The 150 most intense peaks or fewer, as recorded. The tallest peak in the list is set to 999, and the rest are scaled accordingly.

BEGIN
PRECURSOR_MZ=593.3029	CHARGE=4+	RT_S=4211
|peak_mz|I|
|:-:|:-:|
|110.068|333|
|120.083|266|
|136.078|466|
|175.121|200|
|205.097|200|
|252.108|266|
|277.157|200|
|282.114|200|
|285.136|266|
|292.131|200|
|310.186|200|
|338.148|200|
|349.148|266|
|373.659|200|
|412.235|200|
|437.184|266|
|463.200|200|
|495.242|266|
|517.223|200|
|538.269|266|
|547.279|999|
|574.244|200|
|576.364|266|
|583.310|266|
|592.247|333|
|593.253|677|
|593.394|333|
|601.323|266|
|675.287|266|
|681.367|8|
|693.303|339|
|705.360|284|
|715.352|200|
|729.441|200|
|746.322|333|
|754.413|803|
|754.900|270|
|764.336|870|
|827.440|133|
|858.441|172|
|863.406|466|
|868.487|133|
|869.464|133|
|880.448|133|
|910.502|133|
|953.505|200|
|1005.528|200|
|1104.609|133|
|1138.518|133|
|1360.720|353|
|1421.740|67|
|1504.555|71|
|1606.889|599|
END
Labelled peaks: 764.336 b7+; 754.413 y14++; 1606.889 y15+; 136.078 imm. Y; 863.406 b8+; 1360.720 y13+; 693.303 b6+; 110.068 a1+; 746.322 b7-H2O+; 120.083 imm. F; 252.108 b2+; 675.287 b6-H2O+; 953.505 y9-NH3+; 175.121 y1+; 205.097 internal-FG; 292.131 internal-GAY; 338.148 b6-H2O++; 373.659 b7-H2O++; 574.244 b5-H2O+; 715.352 y7+; 1138.518 b11+
Sequence: HNPENTAVFGAYVVRPDGTGLR
Estimated probability: 0.90
Formula: C104H160N32O32; Calculated monoisotopic mass: 2369.1876 Da; Matched intensity: 48%; Bond coverage: 8 of 21; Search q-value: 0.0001; Measured neutral mass: 2369.182 Da

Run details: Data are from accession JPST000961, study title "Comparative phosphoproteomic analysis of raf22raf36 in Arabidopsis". The sample material stems from Arabidopsis thaliana. The sample was digested using trypsin. Spectrometer: TripleTOF 5600.